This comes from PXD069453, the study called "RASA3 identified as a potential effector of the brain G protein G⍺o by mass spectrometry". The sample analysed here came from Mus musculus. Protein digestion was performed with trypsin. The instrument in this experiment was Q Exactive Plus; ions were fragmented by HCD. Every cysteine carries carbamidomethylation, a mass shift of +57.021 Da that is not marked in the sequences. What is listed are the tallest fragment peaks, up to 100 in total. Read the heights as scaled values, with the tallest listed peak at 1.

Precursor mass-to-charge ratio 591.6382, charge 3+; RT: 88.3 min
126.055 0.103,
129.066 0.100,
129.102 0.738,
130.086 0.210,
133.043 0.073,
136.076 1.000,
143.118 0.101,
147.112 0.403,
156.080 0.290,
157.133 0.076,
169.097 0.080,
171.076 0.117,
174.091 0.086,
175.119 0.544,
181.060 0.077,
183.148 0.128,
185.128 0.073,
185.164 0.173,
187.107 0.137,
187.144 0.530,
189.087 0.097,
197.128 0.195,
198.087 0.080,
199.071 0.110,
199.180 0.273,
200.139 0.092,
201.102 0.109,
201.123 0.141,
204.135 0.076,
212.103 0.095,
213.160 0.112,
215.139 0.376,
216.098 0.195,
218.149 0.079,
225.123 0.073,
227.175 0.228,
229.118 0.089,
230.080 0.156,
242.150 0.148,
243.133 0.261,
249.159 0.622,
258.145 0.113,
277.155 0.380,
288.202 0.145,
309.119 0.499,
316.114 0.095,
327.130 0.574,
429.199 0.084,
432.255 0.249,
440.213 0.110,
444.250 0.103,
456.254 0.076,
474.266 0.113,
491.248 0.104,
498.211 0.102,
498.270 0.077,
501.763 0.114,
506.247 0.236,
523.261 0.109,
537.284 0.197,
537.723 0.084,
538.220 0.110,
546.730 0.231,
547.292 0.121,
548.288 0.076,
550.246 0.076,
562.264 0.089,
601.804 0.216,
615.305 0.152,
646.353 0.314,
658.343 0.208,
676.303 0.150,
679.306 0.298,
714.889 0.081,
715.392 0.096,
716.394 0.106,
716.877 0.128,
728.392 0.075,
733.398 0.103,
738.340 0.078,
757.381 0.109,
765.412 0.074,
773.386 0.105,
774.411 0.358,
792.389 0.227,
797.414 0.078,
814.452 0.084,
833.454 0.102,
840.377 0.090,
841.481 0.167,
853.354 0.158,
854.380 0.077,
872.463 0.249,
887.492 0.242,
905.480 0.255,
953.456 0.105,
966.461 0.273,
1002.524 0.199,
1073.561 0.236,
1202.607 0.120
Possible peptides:
- ESQLLEADLQVDKER - very high, 99%
Mods: none; Elemental formula: C74H125N21O29; Matched intensity: 24%; Bonds covered: 10 of 14; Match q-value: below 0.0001; From protein: Oligophrenin-1 (Ophn1, Q99J31); Position in protein: 157-171; Taxon: Mus musculus; Measured neutral mass: 1771.893 Da
Fragment ions: 175.119 -> y1 | 432.255 -> y3 | 646.353 -> y5 | 774.411 -> y6 | 887.492 -> y7 | 444.250 -> y7++ | 1002.524 -> y8 | 501.763 -> y8++ | 1073.561 -> y9 | 537.284 -> y9++ | 1202.607 -> y10 | 601.804 -> y10++ | 658.343 -> y11++ | 714.889 -> y12++ | 757.381 -> y6-NH3 | 199.071 -> b2-H2O | 327.130 -> b3-H2O | 440.213 -> b4-H2O | 189.087 -> a2 | 316.114 -> EAD internal | 429.199 -> LEAD internal | 715.392 -> y12++ 13C